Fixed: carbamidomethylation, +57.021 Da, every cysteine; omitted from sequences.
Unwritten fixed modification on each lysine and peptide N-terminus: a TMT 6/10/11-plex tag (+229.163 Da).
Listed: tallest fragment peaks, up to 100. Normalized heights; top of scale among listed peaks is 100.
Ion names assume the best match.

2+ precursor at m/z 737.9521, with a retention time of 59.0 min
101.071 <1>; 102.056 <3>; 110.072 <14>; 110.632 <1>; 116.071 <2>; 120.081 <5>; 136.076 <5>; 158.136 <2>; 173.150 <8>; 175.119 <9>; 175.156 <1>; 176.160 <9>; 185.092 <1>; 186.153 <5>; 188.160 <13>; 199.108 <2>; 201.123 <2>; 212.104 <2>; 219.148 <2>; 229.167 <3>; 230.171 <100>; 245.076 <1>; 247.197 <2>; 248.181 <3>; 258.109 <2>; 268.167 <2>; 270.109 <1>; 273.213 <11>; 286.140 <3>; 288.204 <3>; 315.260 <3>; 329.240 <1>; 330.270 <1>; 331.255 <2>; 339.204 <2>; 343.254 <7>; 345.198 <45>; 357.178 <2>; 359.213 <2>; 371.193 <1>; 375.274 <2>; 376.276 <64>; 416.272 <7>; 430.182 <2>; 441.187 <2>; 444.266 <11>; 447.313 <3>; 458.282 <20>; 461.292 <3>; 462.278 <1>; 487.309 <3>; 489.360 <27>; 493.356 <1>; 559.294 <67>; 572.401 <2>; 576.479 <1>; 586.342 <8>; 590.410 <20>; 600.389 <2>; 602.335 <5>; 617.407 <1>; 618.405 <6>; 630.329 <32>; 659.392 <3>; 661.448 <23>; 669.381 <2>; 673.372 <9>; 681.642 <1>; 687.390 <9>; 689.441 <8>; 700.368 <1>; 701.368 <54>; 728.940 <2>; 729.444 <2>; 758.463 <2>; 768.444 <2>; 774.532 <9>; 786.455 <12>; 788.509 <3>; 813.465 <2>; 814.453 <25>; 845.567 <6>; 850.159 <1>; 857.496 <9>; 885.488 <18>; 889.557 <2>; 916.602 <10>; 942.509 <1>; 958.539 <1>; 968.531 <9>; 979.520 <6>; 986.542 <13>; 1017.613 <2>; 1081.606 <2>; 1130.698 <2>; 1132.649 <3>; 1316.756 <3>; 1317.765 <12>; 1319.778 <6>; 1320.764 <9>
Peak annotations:
immonium Q	101.071
immonium E	102.056
cleaved tag	230.171
a1	315.260
b1	343.254
y1	376.276
b2	458.282
y2	489.360
b3	586.342
y3-H2O	600.389
y3	618.405
a4	659.392
b4-H2O	669.381
b4	687.390
y4	689.441
prec-H2O 2+	728.940
prec-H2O 2+ isotope	729.444
a5	758.463
b5-H2O	768.444
b5	786.455
y5	788.509
b6	857.496
y6	889.557
a7	958.539
b7-H2O	968.531
b7	986.542
y7	1017.613
b8-H2O	1081.606
y8	1132.649
Interpretation: LDQTVAELK (0.99)
Mods: only the fixed ones; Monoisotopic mass: 1473.8808 Da; Share of listed intensity explained: 38%; From protein: Tubulin-specific chaperone cofactor E-like protein (Tbcel, Q8C5W3); Protein positions: 361-369; Taxon: Mus musculus; Precursor neutral mass: 1473.890 Da

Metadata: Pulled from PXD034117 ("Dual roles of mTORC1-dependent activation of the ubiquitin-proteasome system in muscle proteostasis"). Sampled organism(s): Mus musculus. Recorded for this sample: material: skeletal muscle. Enzyme: trypsin. Run on Q Exactive HF.